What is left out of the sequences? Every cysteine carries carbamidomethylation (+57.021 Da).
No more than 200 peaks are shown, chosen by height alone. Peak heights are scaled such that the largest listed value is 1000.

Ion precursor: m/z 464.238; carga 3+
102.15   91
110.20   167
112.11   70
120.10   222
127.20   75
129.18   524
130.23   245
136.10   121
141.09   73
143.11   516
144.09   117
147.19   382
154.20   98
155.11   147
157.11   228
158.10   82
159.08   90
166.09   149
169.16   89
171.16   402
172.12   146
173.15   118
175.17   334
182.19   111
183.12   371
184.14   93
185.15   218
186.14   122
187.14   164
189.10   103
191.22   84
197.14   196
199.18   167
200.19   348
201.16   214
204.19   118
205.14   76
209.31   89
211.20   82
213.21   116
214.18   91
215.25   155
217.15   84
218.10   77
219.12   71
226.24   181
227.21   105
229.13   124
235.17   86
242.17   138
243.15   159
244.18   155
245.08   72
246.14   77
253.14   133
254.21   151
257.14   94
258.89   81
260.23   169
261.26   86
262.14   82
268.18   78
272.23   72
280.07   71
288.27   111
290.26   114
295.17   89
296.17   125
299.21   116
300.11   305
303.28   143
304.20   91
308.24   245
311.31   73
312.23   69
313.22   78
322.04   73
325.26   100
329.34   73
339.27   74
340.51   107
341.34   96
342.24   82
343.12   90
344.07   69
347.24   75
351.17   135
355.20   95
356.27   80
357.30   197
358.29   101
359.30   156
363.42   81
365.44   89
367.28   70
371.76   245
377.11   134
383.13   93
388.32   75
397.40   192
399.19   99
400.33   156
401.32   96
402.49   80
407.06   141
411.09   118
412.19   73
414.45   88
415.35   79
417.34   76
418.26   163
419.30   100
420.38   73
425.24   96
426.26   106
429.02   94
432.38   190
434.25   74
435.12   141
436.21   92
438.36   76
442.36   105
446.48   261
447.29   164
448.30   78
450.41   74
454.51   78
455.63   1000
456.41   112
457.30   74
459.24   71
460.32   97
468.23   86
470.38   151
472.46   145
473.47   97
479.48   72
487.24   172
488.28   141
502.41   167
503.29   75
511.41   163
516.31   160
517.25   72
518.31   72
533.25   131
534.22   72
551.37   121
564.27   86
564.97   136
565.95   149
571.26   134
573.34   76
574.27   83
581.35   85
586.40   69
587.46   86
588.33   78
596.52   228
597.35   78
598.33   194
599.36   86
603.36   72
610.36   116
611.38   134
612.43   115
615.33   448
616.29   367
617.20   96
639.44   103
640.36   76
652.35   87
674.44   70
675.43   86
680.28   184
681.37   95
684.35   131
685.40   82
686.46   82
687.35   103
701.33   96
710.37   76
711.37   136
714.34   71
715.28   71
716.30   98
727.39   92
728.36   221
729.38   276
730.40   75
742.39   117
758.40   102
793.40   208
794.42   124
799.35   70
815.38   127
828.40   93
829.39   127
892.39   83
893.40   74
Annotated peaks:
147.19 → y1
303.28 → y2
418.26 → y3
533.25 → y4
680.28 → y5
793.40 → y6
397.40 → y6^2
596.52 → y10^2
200.19 → b2
257.14 → b3
598.33 → b6
300.11 → b6^2
711.37 → b7
183.12 → b2-17
129.18 → y1-18 or b3^2
599.36 → b6+i
681.37 → y5+i
794.42 → y6+i
Assignment: AQGIEVLM[Oxidation]DDRK
How sure: confident
Other candidates: none found
Mods: oxidation on M8
Elemental formula: C57H99N17O21S
Calculated monoisotopic mass: 1389.6922 Da
Cleavages seen: 8 of 11
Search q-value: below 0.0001
Precursor neutral mass: 1389.692 Da
Order not fixed by the main ion series: A1-Q2, I4-V6

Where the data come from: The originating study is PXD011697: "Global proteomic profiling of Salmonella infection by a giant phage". The biological source of the sample is Salmonella phage SPN3US. Sample conditions: material: cells; medium: M9CA medium with glucose. Proteins were subjected to digestion with trypsin. Note that the instrument was Orbitrap Fusion Lumos. Low-resolution MS/MS; allow 0.5 m/z on fragment masses.